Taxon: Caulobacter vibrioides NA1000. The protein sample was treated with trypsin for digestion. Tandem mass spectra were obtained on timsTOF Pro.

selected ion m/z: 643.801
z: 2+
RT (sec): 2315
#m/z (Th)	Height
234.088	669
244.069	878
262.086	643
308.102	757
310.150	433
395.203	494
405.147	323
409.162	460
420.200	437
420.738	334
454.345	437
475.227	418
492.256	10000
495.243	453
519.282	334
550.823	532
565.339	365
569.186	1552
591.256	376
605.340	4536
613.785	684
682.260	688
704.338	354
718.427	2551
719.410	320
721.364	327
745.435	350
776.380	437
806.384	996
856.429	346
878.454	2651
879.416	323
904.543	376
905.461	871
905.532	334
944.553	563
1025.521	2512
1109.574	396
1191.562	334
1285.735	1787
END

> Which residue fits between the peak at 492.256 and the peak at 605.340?
The two peaks differ by 113.084; this matches leucine or isoleucine (L/I), residue mass 113.084.

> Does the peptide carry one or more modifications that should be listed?
Yes, the peptide carries carbamidomethylation on C1 and carbamidomethylation on C4.

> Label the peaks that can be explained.
395.203 → y3 +YGR
492.256 → y4 +P
605.340 → y5 +I
718.427 → y6 +I
878.454 → y7 +C[+57.0215]
1025.521 → y8 +F
262.086 → b2 +C[+57.0215]T
569.186 → b4 +FC[+57.0215]
682.260 → b5 +I
475.227 → y4-NH3
234.088 → a2

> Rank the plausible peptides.
C[+57.0215]TFC[+57.0215]IIPYGR
Confidence in the match: fairly confident
Other candidates: none found

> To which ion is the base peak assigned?
m/z 492.256 = y4; the last 4 residues (PYGR), charge 1+.